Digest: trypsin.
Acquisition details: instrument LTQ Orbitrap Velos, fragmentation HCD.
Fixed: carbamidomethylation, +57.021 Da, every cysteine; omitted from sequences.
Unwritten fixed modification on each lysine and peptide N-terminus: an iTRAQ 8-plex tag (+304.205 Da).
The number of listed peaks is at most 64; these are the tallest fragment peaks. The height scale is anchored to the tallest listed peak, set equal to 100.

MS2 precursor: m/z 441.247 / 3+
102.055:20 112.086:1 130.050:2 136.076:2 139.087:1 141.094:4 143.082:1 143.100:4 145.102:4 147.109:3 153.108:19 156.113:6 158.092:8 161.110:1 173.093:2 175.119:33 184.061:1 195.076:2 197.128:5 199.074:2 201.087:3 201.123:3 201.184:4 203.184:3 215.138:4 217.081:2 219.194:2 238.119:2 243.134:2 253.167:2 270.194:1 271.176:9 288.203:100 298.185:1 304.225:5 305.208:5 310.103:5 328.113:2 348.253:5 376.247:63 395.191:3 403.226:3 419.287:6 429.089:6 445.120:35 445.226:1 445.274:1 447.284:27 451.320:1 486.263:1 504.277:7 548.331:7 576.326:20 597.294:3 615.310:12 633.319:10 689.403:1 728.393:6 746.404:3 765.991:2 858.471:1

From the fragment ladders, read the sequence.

Precursor m/z 441.247, charge 3+, neutral mass 1320.719 Da.

For the y series, read from the C-terminus and start from water plus a proton (19.018):
y1 175.119: +156.101 = R
y2 288.203: +113.084 = L/I
y3 403.226: +115.023 = D
y4 504.277: +101.051 = T
y5 633.319: +129.042 = E
y6 746.404: +113.085 = L/I
From the last y ion to the whole peptide (MH+): 575.32 = a gap that may be D + R, after taking off the terminal +304.21 (this step gives no order)

The b series is read from the N-terminus and starts from a proton (1.007):
b1 376.247: +375.240 = A with the terminal +304.21
b2 447.284: +71.037 = A
b3 576.326: +129.042 = E
b4 689.403: +113.077 = L/I

Assigned peptide AAELETDIR, theoretical mass 1320.719 Da. Telling L from I takes more than these masses.

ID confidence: 99%
Annotated peaks: 288.203 [y2], 376.247 [b1], 175.119 [y1], 447.284 [b2], 576.326 [b3], 102.055 [imm(E)], 615.310 [y5-H2O], 633.319 [y5], 271.176 [y2-NH3], 158.092 [y1-NH3], 504.277 [y4], 548.331 [a3], 419.287 [a2], 728.393 [y6-H2O], 348.253 [a1], 305.208 [tag ion], 215.138 [EL-CO internal], 746.404 [y6], 201.087 [AE internal], 403.226 [y3], 173.093 [AE-CO internal], 243.134 [EL internal], 217.081 [TD internal], 199.074 [TD-H2O internal], 486.263 [y4-H2O], 689.403 [b4], 112.086 [imm(R-NH3)], 270.194 [y2-H2O]